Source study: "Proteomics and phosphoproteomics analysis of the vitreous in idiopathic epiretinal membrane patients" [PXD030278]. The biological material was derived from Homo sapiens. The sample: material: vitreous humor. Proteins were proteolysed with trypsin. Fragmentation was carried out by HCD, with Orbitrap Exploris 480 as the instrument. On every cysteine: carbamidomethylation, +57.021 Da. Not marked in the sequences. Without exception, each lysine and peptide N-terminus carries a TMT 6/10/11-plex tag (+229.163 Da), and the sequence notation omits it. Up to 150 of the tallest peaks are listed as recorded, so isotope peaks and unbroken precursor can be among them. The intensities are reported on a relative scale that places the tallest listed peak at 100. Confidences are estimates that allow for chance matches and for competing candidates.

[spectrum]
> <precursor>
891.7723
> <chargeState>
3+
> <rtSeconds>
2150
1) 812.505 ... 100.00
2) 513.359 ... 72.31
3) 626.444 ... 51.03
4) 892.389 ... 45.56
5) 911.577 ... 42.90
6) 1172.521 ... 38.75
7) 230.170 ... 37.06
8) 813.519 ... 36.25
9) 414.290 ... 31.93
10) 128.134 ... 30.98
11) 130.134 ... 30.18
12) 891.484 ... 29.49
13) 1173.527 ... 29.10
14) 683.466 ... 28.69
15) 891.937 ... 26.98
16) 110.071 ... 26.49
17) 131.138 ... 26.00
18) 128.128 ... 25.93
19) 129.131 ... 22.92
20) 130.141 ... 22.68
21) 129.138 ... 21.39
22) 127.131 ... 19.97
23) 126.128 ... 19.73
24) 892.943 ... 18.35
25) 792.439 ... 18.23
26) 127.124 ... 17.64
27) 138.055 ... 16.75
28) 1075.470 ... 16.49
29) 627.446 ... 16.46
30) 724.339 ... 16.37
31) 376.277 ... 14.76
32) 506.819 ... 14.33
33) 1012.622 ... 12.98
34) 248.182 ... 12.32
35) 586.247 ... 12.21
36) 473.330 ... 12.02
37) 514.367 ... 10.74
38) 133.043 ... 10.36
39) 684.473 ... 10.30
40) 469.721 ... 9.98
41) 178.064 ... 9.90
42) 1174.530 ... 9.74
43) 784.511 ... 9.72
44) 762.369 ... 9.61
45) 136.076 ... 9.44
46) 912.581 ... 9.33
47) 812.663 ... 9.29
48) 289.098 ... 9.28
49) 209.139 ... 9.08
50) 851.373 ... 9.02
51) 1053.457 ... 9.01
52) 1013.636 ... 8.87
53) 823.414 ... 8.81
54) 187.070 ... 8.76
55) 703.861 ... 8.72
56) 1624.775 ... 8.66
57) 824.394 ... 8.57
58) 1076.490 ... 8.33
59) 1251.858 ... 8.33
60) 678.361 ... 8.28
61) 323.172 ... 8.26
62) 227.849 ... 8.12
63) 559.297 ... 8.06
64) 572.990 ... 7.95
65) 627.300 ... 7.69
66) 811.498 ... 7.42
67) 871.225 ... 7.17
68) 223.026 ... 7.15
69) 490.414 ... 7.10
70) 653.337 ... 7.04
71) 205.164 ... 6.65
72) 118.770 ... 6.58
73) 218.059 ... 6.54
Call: ALVIGEVTSGGCQPPQTYHVDDT, probable
PTMs: only the fixed ones; Error: -0.2 ppm; Intensity explained: 65%; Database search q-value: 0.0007; Order taken from the database: A1-L2, S9-Q13, P15-Y18, H19-T23
Interpreted peaks: 586.247 y5, 1075.470 y9, 1172.521 y10, 414.290 b2, 513.359 b3, 626.444 b4, 683.466 b5, 812.505 b6, 911.577 b7, 1012.622 b8, 784.511 a6, 187.070 GE internal, 218.059 GC internal, 289.098 CQ internal, 323.172 QPP internal, 724.339 PPQTYH internal, 110.071 imm H, 133.043 imm C(cam), 136.076 imm Y, 230.170 tag ion, 126.128 reporter ion, 127.124 reporter ion, 127.131 reporter ion, 128.128 reporter ion, 128.134 reporter ion, 129.131 reporter ion, 129.138 reporter ion, 130.134 reporter ion, 130.141 reporter ion, 131.138 reporter ion, 514.367 b3 M+1, 627.446 b4 M+1, 684.473 b5 M+1, 912.581 b7 M+1, 1173.527 y10 M+1, 1174.530 y10 M+2